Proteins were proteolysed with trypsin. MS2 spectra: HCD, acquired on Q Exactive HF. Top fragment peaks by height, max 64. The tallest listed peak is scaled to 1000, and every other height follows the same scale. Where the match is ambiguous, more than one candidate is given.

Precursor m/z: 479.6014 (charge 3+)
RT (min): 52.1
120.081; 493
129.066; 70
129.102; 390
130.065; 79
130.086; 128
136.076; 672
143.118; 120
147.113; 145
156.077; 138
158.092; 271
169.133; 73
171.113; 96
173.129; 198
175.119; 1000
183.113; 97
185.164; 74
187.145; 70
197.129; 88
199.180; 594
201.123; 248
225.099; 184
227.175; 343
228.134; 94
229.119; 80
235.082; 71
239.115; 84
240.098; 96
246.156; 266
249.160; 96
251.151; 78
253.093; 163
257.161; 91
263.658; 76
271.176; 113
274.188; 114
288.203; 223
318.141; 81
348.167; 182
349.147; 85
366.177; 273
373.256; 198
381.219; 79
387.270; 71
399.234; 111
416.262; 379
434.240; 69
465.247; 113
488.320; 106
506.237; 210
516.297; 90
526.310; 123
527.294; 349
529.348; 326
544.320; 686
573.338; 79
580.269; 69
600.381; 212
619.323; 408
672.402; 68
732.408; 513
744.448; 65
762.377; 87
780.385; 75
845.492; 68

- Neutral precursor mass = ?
  Taking the proton mass 1.00728 off the m/z and then multiplying by 3 gives 1435.782 Da.

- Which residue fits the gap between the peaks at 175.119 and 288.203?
  Delta = 113.084; match: leucine or isoleucine (L/I) (residue mass 113.084).

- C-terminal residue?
  Arginine, i.e. R.

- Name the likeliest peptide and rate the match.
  {"LN[Deamidated]HLVDSLQQLR": "95%"}

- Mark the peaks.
  y1 175.119 | y4 544.320 | y3 416.262 | y4-NH3 527.294 | b3 366.177 | y1-NH3 158.092 | a2 201.123 | y2 288.203 | b3-H2O 348.167 | y4-H2O 526.310 | y2-NH3 271.176 | internal N[Deamidated]HLV 465.247 | y3-NH3 399.234 | b7-H2O 762.377 | b3-NH3 349.147 | b2 229.119 | b7 780.385

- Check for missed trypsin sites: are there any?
  Missed sites: 0.

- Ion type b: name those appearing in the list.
  b2, b3 and b7.

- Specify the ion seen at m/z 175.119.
  The ion at m/z 175.119 is y1, corresponding to the last residue (R), charge 1+.